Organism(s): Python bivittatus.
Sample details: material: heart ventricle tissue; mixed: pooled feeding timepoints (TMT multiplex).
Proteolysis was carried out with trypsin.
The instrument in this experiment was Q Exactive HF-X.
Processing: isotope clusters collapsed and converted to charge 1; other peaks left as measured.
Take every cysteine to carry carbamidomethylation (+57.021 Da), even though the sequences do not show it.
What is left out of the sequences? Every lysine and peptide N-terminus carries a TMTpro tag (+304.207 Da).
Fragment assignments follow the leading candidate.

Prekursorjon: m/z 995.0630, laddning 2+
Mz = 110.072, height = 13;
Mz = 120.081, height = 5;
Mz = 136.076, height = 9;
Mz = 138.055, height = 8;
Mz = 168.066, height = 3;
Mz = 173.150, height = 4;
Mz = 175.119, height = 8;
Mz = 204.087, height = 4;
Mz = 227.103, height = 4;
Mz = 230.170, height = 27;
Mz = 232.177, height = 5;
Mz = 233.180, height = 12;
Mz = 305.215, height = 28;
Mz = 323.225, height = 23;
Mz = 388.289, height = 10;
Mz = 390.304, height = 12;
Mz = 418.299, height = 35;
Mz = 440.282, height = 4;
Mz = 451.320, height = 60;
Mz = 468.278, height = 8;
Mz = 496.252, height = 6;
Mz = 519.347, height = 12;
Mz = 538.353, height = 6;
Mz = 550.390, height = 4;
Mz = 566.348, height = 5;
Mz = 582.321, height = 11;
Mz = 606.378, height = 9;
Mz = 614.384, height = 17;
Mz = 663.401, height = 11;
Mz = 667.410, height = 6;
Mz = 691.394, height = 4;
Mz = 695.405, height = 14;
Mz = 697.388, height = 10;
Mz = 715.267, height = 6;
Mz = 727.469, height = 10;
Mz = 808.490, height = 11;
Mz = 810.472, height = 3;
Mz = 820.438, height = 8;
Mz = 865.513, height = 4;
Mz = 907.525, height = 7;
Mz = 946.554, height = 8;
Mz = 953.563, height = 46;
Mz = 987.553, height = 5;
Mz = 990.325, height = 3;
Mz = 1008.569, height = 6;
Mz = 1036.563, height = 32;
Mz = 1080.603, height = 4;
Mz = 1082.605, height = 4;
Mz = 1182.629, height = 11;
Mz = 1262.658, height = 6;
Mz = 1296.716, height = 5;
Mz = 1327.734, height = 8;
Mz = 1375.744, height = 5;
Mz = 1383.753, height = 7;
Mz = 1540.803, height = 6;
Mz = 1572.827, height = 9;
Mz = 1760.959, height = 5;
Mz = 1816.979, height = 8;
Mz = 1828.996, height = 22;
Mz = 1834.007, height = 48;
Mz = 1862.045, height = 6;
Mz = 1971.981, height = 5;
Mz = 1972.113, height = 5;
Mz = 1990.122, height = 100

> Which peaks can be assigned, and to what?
{"y1": 451.320, "y5": 953.563, "b1": 418.299, "b7": 1036.563, "tag ion": 305.215, "y2": 614.384, "a1": 390.304, "b2": 519.347, "b4": 663.401, "y3": 727.469, "b3": 606.378, "Y immonium": 136.076, "b6": 907.525, "y9": 1383.753, "b9": 1262.658, "a7": 1008.569, "F immonium": 120.081, "b10": 1375.744, "y6": 1082.605}

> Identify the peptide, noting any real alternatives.
ITSGPFEPELYK - 99%

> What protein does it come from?
Proliferation-associated protein 2G4 (PA2G4, A0A9F5II17), residues 279 to 290.

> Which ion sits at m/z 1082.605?
m/z 1082.605 represents y6, namely the last 6 residues (EPELYK), charge 1+.

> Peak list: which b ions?
b1, b2, b3, b4, b6, b7, b9 and b10.

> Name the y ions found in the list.
y1, y2, y3, y5, y6 and y9.